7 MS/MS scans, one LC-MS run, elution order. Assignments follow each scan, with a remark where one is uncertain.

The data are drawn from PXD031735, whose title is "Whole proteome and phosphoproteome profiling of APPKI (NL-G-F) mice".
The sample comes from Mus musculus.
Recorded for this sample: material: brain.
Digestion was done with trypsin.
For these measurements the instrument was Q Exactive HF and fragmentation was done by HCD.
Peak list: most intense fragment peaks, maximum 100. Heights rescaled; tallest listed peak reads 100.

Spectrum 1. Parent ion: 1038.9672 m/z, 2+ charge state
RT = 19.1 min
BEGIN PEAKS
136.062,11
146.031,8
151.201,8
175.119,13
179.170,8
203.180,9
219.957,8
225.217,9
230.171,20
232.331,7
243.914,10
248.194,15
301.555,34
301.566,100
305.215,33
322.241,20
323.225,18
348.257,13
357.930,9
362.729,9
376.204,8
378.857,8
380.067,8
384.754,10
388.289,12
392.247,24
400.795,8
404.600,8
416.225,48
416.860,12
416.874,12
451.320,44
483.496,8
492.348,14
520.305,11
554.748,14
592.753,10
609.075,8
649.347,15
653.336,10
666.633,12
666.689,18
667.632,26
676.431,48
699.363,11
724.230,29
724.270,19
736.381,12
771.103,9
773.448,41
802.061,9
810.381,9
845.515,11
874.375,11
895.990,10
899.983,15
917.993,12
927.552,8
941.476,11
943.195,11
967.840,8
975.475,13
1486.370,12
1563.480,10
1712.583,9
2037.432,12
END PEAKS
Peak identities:
- 451.320: y1
- 676.431: y3
- 392.247: b1
- 520.305: b2
- 649.347: b3
- 736.381: b4
- 305.215: tag ion
Potential peptides:
#1 (+304.21)-SQESM(+15.99)SS(+79.97)PS(+79.97)PQK(+304.21) | tentative
#2 (+304.21)-SQESM(+15.99)S(+79.97)SPS(+79.97)PQK(+304.21) | doubtful
#3 (+304.21)-SQESM(+15.99)S(+79.97)S(+79.97)PSPQK(+304.21) | doubtful
From protein: ubiquitinyl hydrolase 1 (Usp31, E9Q6Y8) | Species: Mus musculus

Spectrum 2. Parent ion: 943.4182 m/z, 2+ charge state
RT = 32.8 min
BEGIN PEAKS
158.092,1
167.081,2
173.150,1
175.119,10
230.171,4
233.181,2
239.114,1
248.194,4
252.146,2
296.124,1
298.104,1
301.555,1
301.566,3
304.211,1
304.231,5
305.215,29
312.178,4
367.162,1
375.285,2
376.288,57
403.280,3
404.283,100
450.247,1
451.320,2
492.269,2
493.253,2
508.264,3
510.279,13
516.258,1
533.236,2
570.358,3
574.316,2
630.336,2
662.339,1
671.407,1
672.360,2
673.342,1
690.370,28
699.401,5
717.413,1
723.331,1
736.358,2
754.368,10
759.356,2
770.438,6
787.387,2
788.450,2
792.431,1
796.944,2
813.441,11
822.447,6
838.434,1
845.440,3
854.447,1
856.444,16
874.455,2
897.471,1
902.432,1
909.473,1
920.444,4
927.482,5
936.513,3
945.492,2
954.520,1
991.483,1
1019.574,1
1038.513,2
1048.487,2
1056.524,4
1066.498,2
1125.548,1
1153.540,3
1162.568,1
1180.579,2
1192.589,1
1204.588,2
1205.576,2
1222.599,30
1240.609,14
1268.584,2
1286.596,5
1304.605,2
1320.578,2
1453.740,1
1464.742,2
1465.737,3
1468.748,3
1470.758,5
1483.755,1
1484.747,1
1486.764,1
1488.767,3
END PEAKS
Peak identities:
- 175.119: y1
- 312.178: y2
- 510.279: y4
- 754.368: y6
- 404.283: b1
- 158.092: y1-NH3
- 492.269: y4-H2O
- 493.253: y4-NH3
- 690.370: y6-CH4SO
- 736.358: y6-H2O
- 920.444: y8-H3PO4
- 991.483: y9-H3PO4
- 570.358: b3-H3PO4
- 699.401: b4-H3PO4
- 770.438: b5-H3PO4
- 376.288: a1
- 239.114: internal TH
- 305.215: tag ion
Potential peptides:
#1 (+304.21)-VPS(+79.97)EAPS(+79.97)PM(+15.99)PTHR | confident
Calculated mass: 1884.8167 Da | Bonds covered: 5 of 12 | From protein: Sodium-dependent neutral amino acid transporter SLC6A17 (Slc6a17, Q8BJI1) | Species: Mus musculus

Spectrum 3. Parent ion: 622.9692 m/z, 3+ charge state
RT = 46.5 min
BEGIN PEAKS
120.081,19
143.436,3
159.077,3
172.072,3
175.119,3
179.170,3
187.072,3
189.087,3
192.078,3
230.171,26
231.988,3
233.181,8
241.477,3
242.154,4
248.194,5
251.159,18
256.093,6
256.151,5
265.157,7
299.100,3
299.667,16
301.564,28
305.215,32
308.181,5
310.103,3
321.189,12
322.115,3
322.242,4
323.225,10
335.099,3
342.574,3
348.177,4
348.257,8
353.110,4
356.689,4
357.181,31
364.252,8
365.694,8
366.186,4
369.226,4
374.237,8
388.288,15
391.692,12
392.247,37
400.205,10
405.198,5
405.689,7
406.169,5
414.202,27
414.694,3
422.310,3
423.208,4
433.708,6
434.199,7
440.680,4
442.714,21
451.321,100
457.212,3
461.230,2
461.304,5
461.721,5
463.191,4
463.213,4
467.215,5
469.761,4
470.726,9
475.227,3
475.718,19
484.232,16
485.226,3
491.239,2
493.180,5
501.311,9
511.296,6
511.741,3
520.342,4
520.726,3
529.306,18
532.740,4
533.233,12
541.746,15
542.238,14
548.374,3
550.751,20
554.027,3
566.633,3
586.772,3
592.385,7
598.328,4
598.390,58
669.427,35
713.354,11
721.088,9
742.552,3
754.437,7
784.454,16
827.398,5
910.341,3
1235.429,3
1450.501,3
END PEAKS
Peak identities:
- 451.321: y1
- 598.390: y2
- 669.427: y3
- 784.454: y4
- 392.247: b1
- 529.306: b2
- 265.157: b2²⁺
- 406.169: b4²⁺
- 463.191: b5²⁺
- 511.296: b2-H2O
- 256.151: b2-H2O²⁺
- 598.328: b3-H3PO4
- 299.667: b3-H3PO4²⁺
- 713.354: b4-H3PO4
- 357.181: b4-H3PO4²⁺
- 827.398: b5-H3PO4
- 414.202: b5-H3PO4²⁺
- 442.714: b6-H3PO4²⁺
- 550.751: b8-H3PO4²⁺
- 364.252: a1
- 501.311: a2
- 159.077: internal GT
- 172.072: internal NG
- 187.072: internal DA
- 120.081: imm F
- 305.215: tag ion
Potential peptides:
#1 (+304.21)-SHS(+79.97)DNGTDAFK(+304.21) | confident
Calculated mass: 1865.8806 Da | Bonds covered: 8 of 10 | From protein: Sorbin and SH3 domain-containing protein 2 (Sorbs2, Q3UTJ2) | Species: Mus musculus

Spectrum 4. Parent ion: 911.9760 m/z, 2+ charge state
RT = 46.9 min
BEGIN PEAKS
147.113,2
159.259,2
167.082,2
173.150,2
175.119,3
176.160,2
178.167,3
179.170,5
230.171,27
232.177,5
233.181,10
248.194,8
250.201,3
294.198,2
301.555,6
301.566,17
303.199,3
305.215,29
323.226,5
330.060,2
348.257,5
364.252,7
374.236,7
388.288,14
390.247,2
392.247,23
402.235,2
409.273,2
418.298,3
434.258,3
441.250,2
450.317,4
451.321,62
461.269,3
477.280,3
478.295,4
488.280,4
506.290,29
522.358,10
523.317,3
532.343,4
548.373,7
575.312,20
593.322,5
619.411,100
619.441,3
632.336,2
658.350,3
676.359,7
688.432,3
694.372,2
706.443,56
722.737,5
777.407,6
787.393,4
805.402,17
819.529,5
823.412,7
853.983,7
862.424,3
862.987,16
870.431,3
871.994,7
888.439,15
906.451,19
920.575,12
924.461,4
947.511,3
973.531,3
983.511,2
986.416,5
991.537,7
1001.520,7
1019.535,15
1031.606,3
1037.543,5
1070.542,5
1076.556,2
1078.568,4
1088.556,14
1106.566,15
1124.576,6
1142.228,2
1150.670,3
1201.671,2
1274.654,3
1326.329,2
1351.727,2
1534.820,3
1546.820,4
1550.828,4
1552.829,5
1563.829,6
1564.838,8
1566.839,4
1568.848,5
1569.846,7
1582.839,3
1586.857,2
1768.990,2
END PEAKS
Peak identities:
- 451.321: y1
- 522.358: y2
- 619.411: y3
- 706.443: y4
- 819.529: y5
- 920.575: y6
- 1150.670: y8
- 392.247: b1
- 506.290: b2
- 688.432: y4-H2O
- 1031.606: y7-H2O
- 488.280: b2-H2O
- 575.312: b3-H3PO4
- 676.359: b4-H3PO4
- 805.402: b5-H3PO4
- 906.451: b6-H3PO4
- 986.416: b6-H2O
- 1019.535: b7-H3PO4
- 1106.566: b8-H3PO4
- 1274.654: b10-H3PO4
- 364.252: a1
- 478.295: a2
- 862.987: p-H3PO4²⁺
- 305.215: tag ion
Potential peptides:
#1 (+304.21)-SNS(+79.97)TETLSPAK(+304.21) | tentative
#2 (+304.21)-SNST(+79.97)ETLSPAK(+304.21) | doubtful
#3 (+304.21)-SNSTET(+79.97)LSPAK(+304.21) | doubtful
#4 (+304.21)-SNSTETLS(+79.97)PAK(+304.21) | doubtful
From protein: Disintegrin and metalloproteinase domain-containing protein 22 (Adam22, Q9R1V6) | Species: Mus musculus

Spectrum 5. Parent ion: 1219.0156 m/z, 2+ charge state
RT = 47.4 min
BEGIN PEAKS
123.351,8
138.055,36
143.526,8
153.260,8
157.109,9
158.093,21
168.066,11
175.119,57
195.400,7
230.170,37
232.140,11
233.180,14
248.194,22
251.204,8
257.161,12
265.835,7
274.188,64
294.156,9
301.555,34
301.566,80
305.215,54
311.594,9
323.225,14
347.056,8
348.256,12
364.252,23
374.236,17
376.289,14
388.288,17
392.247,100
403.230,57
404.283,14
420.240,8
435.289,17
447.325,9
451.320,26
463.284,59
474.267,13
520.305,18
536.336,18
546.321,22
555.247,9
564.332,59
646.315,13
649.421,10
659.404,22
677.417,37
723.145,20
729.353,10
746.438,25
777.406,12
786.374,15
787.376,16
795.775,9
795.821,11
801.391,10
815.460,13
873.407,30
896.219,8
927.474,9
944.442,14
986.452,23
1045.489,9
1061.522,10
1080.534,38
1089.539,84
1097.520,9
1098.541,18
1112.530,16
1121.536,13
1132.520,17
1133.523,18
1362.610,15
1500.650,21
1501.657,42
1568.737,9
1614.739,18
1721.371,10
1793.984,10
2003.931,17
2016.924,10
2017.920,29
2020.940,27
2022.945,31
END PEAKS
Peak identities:
- 175.119: y1
- 274.188: y2
- 403.230: y3
- 646.315: y5
- 555.247: y10²⁺
- 392.247: b1
- 463.284: b2
- 564.332: b3
- 677.417: b4
- 157.109: y1-H2O
- 158.093: y1-NH3
- 257.161: y2-NH3
- 729.353: y6-CH4SO
- 786.374: y7-CH4SO
- 873.407: y8-CH4SO
- 944.442: y9-CH4SO
- 1045.489: y10-CH4SO
- 546.321: b3-H2O
- 659.404: b4-H2O
- 746.438: b5-H3PO4
- 364.252: a1
- 435.289: a2
- 536.336: a3
- 649.421: a4
- 305.215: tag ion
Potential peptides:
#1 (+304.21)-SATLS(+79.97)STES(+79.97)TASGM(+15.99)QDEVR | doubtful
#2 (+304.21)-SATLS(+79.97)S(+79.97)TESTASGM(+15.99)QDEVR | doubtful
#3 (+304.21)-SATLSS(+79.97)TES(+79.97)TASGM(+15.99)QDEVR | doubtful
#4 (+304.21)-SATLS(+79.97)STESTAS(+79.97)GM(+15.99)QDEVR | doubtful

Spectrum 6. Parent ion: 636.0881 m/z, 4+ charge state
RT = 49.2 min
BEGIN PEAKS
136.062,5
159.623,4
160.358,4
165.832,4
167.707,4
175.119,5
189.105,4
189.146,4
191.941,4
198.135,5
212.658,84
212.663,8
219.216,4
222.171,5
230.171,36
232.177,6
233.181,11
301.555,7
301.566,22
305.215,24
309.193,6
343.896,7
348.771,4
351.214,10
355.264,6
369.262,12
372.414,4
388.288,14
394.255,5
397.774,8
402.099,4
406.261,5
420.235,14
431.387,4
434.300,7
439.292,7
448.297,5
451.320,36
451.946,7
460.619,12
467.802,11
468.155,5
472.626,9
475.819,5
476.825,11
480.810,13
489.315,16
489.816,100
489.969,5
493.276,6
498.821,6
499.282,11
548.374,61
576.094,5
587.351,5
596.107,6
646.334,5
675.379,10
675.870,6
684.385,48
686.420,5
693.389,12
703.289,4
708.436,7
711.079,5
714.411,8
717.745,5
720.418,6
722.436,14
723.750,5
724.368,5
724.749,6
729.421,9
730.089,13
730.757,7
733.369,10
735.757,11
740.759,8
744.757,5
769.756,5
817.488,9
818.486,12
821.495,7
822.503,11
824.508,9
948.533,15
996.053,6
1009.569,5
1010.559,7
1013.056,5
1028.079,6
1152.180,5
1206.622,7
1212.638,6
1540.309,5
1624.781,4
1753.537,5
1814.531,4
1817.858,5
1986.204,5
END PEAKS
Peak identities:
- 451.320: y1
- 548.374: y2
- 722.436: y4
- 948.533: y6
- 733.369: y10²⁺
- 369.262: b1²⁺
- 397.774: b2²⁺
- 448.297: b3²⁺
- 684.385: y10-H3PO4²⁺
- 724.368: y10-H2O²⁺
- 439.292: b3-H2O²⁺
- 489.816: b4-H3PO4²⁺
- 351.214: internal PPR
- 305.215: tag ion
Potential peptides:
#1 (+304.21)-K(+304.21)GTT(+79.97)PPRS(+79.97)PESSPK(+304.21) | fairly confident
#2 (+304.21)-K(+304.21)GT(+79.97)TPPRS(+79.97)PESSPK(+304.21) | doubtful
Calculated mass: 2540.3223 Da | Bonds covered: 8 of 13 | From protein: Junctophilin-1 (Jph1, Q9ET80) | Species: Mus musculus

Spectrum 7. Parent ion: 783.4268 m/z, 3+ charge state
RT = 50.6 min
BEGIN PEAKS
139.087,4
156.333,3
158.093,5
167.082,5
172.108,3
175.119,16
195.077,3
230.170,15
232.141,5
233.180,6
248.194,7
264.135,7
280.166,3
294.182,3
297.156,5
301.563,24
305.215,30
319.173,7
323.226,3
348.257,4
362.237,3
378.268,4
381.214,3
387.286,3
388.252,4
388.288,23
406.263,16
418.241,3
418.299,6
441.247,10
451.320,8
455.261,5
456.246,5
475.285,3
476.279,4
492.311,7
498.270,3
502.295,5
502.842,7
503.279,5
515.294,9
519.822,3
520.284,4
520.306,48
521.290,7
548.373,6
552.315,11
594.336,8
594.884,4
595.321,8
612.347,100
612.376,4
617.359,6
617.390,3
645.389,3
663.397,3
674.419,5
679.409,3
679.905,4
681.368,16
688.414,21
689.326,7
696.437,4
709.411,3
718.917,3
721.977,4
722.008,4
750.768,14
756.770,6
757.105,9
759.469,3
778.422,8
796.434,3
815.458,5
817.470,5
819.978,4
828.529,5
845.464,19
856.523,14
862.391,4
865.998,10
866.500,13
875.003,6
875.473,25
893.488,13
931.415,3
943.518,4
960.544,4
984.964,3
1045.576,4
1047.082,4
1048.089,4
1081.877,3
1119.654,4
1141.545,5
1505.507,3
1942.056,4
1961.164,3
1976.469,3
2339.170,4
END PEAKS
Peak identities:
- 175.119: y1
- 232.141: y2
- 319.173: y3
- 418.241: y4
- 515.294: y5
- 612.347: y6
- 406.263: b1
- 520.306: b2
- 617.359: b3
- 815.458: b5
- 943.518: b6
- 688.414: b7²⁺
- 158.093: y1-NH3
- 498.270: y5-NH3
- 594.336: y6-H2O
- 595.321: y6-NH3
- 681.368: y7-H3PO4
- 778.422: y8-H3PO4
- 875.473: y9-H3PO4
- 817.470: y13-H3PO4²⁺
- 865.998: y14-H3PO4²⁺
- 502.295: b2-H2O
- 503.279: b2-NH3
- 679.409: b7-H2O²⁺
- 679.905: b7-NH3²⁺
- 819.978: b10-H3PO4²⁺
- 378.268: a1
- 492.311: a2
- 750.768: p-H3PO4³⁺
- 294.182: internal PPV
- 381.214: internal PPVS
- 759.469: internal PTQK(+304.21)
- 856.523: internal PPTQK(+304.21)
- 305.215: tag ion
- 866.500: y14-H3PO4²⁺ isotope
Potential peptides:
#1 (+304.21)-TNPPTQK(+304.21)PPS(+79.97)PPVSGR | confident
Calculated mass: 2347.2546 Da | Bonds covered: 12 of 15